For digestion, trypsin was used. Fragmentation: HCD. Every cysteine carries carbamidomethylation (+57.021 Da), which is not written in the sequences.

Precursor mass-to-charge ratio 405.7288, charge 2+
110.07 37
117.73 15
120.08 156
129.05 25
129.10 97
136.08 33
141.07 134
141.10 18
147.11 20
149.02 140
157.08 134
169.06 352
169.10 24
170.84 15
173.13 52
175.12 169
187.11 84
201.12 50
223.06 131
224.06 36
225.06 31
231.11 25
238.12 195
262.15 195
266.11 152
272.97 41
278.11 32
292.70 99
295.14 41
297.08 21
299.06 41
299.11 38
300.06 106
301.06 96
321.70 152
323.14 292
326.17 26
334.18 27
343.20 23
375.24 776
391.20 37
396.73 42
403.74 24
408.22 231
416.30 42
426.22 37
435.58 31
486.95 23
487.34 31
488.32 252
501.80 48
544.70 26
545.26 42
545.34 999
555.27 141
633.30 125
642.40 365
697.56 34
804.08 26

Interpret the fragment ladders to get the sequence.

For precursor m/z 405.7288 and charge 2+: neutral mass 809.443 Da.

Reading the y ions from the C-terminus, with water plus a proton (19.018) as the start:
y1 175.12: +156.10 = R
y2 262.15: +87.03 = S
y3 375.24: +113.09 = L/I
y4 488.32: +113.08 = L/I
y5 545.34: +57.02 = G
y6 642.40: +97.06 = P
From: last y ion; to: whole peptide (MH+); difference: 168.05 = an unread stretch

b ions read from the N-terminal end; the starting point is a proton (1.007):
b(n) 169.06: +168.05 = an unread stretch
b(n) 266.11: +97.05 = P
b(n) 323.14: +57.03 = G

Combined: [168.05]PGLLSR. These steps give only the mass of each gap. Read L as L or I.

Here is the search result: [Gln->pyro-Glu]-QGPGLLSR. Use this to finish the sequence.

168.05 = [Gln->pyro-Glu]-QG (calculated 168.053)
Its calculated mass is 809.440 Da, and the precursor gives 809.443.

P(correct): 0.99
What each peak is: {"y1": 175.12, "y2": 262.15, "y3": 375.24, "y4": 488.32, "y5": 545.34, "y6": 642.40, "y6++": 321.70, "b2": 169.06, "b3": 266.11, "b4": 323.14, "a2": 141.07, "a3": 238.12, "a4": 295.14, "prec-H2O++": 396.73, "internal-LS-CO": 173.13, "internal-LS": 201.12}